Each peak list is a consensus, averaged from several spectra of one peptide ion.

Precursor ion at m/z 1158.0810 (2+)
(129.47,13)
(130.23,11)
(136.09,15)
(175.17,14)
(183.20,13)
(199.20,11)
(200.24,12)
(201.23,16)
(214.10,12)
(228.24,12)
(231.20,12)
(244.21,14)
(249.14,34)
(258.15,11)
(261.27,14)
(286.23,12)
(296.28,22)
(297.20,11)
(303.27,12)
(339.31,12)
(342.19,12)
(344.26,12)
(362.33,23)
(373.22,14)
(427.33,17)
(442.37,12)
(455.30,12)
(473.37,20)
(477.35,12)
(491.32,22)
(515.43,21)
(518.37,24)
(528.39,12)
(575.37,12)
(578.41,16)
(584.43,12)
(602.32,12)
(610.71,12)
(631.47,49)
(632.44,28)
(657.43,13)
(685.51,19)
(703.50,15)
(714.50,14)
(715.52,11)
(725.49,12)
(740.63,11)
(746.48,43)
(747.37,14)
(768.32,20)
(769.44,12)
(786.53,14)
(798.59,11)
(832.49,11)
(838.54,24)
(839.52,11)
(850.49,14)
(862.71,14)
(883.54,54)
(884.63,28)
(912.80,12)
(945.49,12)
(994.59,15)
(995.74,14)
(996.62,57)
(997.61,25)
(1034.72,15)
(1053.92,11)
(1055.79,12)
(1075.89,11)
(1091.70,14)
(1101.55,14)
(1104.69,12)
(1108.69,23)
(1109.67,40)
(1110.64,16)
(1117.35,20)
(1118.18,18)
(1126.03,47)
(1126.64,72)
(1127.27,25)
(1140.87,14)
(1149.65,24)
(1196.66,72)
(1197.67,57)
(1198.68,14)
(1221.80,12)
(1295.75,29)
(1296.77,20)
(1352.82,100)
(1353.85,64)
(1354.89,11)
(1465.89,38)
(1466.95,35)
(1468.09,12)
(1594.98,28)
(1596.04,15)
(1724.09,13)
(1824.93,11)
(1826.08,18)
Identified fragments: 175.17 y(1) +R, 303.27 y(2) +Q, 518.37 y(4) +SQ, 631.47 y(5) +L, 746.48 y(6) +D, 883.54 y(7) +H, 996.62 y(8) +L, 1109.67 y(9) +I, 1196.66 y(10) +S, 1295.75 y(11) +V, 1352.82 y(12) +G, 1465.89 y(13) +L, 1594.98 y(14) +E, 1724.09 y(15) +E, 862.71 y(15)²⁺, 1824.93 y(16) +T, 249.14 b(2) +TM(ox), 362.33 b(3) +L, 491.32 b(4) +E, 850.49 b(7) +TEE, 286.23 y(2)-NH3, 1091.70 y(9)-H2O, 231.20 b(2)-H2O, 344.26 b(3)-H2O, 473.37 b(4)-H2O, 832.49 b(7)-H2O, 945.49 b(8)-H2O, 1101.55 b(10)-H2O, 747.37 y(6) 13C, 884.63 y(7) 13C, 997.61 y(8) 13C, 1110.64 y(9) 13C, 1197.67 y(10) 13C, 1296.77 y(11) 13C, 1353.85 y(12) 13C, 1466.95 y(13) 13C, 1596.04 y(14) 13C
Assignment: TM(ox)LETEELGVSILHDLSQQR [99%]
Formula: C97H163N27O36S

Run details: The sample originates from Zea mays. Fragmentation = HCD. The fragment scans are low resolution (about ±0.5 m/z).